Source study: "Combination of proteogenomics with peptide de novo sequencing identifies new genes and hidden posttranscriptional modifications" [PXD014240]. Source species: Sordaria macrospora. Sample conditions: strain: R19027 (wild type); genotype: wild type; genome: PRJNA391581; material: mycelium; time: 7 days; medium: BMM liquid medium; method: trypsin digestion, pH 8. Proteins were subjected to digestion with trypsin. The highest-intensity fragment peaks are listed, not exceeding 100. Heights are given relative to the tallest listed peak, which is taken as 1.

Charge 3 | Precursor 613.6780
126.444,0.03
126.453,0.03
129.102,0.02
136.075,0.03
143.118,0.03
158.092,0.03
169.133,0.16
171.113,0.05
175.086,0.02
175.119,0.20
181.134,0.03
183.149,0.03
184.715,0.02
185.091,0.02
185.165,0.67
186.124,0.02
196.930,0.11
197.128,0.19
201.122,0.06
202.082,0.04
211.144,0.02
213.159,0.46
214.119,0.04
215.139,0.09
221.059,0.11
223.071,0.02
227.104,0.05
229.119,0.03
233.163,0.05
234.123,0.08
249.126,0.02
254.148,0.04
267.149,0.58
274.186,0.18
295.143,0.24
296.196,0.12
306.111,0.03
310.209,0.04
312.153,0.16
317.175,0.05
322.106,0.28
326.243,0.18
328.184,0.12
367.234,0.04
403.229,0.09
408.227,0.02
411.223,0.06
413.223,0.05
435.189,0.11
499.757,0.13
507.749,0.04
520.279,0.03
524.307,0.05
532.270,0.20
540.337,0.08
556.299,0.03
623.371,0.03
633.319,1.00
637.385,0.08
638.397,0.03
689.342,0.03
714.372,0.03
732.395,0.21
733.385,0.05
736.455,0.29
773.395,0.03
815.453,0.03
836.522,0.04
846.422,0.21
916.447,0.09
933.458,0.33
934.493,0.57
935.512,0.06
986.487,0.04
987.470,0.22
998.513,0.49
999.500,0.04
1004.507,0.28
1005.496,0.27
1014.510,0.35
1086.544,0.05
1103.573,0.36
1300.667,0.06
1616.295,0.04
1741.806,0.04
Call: LVLVDPVVASNVTEEVR (prob. 99%)
Modifications: none
Calculated monoisotopic mass: 1838.0149 Da
Precursor mass error: -1.5 ppm
Cleavages seen: 14 of 16
Protein: Very long-chain fatty acid transport protein (SMACR_07434, A0A8S8ZMC7)
Location: 155-171
Taxon: Sordaria macrospora
Measured neutral mass: 1838.012 Da
Marked peaks: 143.118 int. VA-CO; 158.092 y1-NH3; 169.133 int. PV-CO; 171.113 int. VA; 175.119 y1; 185.165 a2; 186.124 int. NV-CO; 197.128 int. PV; 201.122 int. VT; 202.082 int. SN; 213.159 b2; 214.119 int. NV; 229.119 int. EV; 274.186 y2; 296.196 int. PVV; 312.153 int. VDP; 326.243 b3; 328.184 int. LVD; 367.234 int. PVVA; 403.229 y3; 411.223 int. VDPV; 532.270 y4; 540.337 b5; 633.319 y5; 637.385 b6; 714.372 y6-H2O; 732.395 y6; 736.455 b7; 846.422 y7; 916.447 y8-NH3; 933.458 y8; 986.487 y9-H2O; 987.470 y9-NH3; 1004.507 y9; 1086.544 y10-NH3; 1103.573 y10